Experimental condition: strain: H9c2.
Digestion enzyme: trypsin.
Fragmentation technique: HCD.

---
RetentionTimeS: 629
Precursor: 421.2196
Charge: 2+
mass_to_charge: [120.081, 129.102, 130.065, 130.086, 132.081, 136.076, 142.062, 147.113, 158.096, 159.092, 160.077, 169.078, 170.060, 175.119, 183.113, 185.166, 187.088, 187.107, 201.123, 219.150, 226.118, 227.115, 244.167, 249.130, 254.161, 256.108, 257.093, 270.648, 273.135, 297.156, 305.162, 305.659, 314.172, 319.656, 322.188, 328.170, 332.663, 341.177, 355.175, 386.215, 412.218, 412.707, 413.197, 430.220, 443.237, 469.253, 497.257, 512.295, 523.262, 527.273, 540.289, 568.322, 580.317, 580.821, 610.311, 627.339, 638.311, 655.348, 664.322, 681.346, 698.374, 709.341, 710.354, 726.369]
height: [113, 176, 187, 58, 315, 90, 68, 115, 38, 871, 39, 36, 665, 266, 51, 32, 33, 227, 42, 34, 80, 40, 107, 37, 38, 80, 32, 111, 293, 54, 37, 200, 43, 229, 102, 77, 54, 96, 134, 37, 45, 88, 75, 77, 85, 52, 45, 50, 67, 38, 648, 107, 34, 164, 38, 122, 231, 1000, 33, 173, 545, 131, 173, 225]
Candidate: WSRPQAP, 99%
Formula: C38H56N12O10
Theoretical neutral mass: 840.4242 Da
Precursor error: +0.5 ppm
Cleavages seen: 6 of 6
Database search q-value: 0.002
Neutral mass: 840.425 Da
Residues the ladder does not order: none
Assigned peaks: imm. W = 159.09, y(2) = 187.11, b(2)-18 = 256.11, y(3)-18 = 297.16, b(5)-17^2+ = 319.66, b(5)^2+ = 328.17, b(6)-17^2+ = 355.18, y(4) = 412.22, precursor-17^2+ = 412.71, b(3)-17 = 413.20, b(3) = 430.22, SRPQ internal = 469.25, b(4) = 527.27, y(5) = 568.32, b(5)-17 = 638.31, y(6) = 655.35, a(6) = 698.37, b(6)-17 = 709.34, b(6) = 726.37